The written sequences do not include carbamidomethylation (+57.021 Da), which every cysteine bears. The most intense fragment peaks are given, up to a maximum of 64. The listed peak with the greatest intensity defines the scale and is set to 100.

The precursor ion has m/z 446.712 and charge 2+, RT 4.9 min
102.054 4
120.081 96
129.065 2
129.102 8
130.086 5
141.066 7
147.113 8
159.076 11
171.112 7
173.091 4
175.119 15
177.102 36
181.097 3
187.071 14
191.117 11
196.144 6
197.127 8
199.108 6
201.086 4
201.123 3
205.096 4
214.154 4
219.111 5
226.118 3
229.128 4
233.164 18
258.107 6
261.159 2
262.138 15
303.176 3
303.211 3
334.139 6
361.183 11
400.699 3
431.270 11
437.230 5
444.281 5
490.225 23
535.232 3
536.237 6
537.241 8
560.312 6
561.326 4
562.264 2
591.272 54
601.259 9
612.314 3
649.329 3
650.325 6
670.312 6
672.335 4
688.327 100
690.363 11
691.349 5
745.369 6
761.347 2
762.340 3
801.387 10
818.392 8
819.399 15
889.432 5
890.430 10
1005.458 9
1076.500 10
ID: GFPTEGER
ID confidence: 98%
Close rivals: nothing close
PTMs: none; Formula: C38H57N11O14; Calculated mass: 891.4086 Da; Share of listed intensity explained: 56%; Neutral mass: 891.409 Da; Residues the ladder does not order: G1-F2, G6-E7
Peaks accounted for: 688.327 y6, 120.081 imm F, 591.272 y5, 177.102 a2, 490.225 y4, 175.119 y1, 187.071 int(EG), 361.183 y3, 159.076 int(EG-CO), 171.112 int(PT-CO), 670.312 y6-H2O, 199.108 int(PT), 205.096 b2, 102.054 imm E, 181.097 int(PT-H2O)

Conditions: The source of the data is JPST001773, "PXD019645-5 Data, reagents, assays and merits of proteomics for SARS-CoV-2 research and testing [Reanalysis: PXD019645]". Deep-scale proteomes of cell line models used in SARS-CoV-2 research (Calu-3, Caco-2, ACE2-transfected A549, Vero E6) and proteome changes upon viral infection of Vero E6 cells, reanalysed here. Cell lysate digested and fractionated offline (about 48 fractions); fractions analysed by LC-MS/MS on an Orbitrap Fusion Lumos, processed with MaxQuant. The proteins were cleaved with trypsin. Mass spectrometer: Orbitrap Fusion Lumos.